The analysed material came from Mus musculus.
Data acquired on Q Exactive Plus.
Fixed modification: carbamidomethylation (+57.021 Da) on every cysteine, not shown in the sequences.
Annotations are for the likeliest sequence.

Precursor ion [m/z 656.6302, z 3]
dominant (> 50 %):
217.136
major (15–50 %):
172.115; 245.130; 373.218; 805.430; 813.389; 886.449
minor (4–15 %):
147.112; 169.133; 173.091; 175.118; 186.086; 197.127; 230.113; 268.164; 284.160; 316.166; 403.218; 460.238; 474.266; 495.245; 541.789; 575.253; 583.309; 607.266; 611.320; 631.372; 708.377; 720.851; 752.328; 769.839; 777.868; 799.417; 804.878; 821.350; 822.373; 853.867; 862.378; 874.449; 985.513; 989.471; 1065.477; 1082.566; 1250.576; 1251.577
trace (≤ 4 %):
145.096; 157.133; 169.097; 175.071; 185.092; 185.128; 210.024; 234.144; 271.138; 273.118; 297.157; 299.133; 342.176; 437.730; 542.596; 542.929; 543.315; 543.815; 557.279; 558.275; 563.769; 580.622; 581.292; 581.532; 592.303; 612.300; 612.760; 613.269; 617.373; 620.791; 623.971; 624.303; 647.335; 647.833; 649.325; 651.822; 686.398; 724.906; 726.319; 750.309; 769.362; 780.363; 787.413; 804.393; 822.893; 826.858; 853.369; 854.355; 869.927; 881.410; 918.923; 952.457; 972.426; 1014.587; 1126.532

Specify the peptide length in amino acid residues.
Residue count: 17.

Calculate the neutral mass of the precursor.
First m/z − 1.00728, then × 3: 1966.869 Da.

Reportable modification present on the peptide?
Yes, it bears phosphorylation on S10.

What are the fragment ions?
217.136 a2; 805.430 y7; 813.389 y15-H3PO4^2; 245.130 b2; 373.218 y3; 862.378 y15^2; 474.266 y4; 175.118 y1; 403.218 y7^2; 708.377 y6; 316.166 b3; 777.868 y14-H3PO4^2; 769.839 y13^2; 720.851 y13-H3PO4^2; 989.471 y9-H3PO4; 186.086 AN internal; 874.449 y8-H3PO4; 853.867 y15-NH3^2; 575.253 y15^3; 611.320 y5; 1065.477 b10-H3PO4; 495.245 y9-H3PO4^2; 620.791 y11-H3PO4^2; 869.927 y16-H3PO4^2; 972.426 y8; 273.118 ANS internal; 624.303 p-H3PO4^3 13C; 185.128 IA internal; 612.760 y10^2; 854.355 y15-NH3^2 13C; 726.319 y12^2; 563.769 y10-H3PO4^2; 918.923 y16^2; 157.133 IA-CO internal; 826.858 y14^2; 623.971 p-H3PO4^3; 1126.532 y10-H3PO4; 787.413 y7-H2O; 437.730 y8-H3PO4^2; 853.369 y15-H2O^2; 613.269 y10^2 13C; 297.157 y5-H2O^2

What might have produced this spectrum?
MIANSLNHDS[Phospho]PPHTPTR, secure